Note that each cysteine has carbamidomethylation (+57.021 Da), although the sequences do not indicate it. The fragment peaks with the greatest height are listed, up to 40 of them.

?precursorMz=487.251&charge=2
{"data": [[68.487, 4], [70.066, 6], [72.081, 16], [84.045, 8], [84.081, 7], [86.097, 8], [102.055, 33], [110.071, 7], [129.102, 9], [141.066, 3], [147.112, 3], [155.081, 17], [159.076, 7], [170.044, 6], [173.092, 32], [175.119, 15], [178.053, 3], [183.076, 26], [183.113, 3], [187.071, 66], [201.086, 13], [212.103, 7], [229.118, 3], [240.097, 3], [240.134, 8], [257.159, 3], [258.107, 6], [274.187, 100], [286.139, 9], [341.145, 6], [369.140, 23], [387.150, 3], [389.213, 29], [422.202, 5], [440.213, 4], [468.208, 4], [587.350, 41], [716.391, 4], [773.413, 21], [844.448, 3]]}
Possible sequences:
* EAGEVVDVR, very strong, 99%
Chemical formula: C40H68N12O16 | Calculated mass: 972.4876 Da | Intensity explained: 82% | Bonds covered: 7 of 8 | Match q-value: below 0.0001 | Stretches of unproven order: none
Peak assignments: 72.081: imm. V; 84.045: imm. E-H2O; 102.055: a1; 159.076: internal GE-CO; 173.092: a2; 175.119: y1; 183.076: b2-H2O; 187.071: internal GE; 201.086: b2; 229.118: internal EV; 240.097: b3-H2O; 257.159: y2-NH3; 258.107: b3; 274.187: y2; 286.139: internal GEV; 369.140: b4-H2O; 387.150: b4; 389.213: y3; 468.208: b5-H2O; 587.350: y5; 716.391: y6; 773.413: y7; 844.448: y8

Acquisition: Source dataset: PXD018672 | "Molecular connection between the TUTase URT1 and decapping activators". Organism(s): Arabidopsis thaliana. The enzyme used for digestion was trypsin.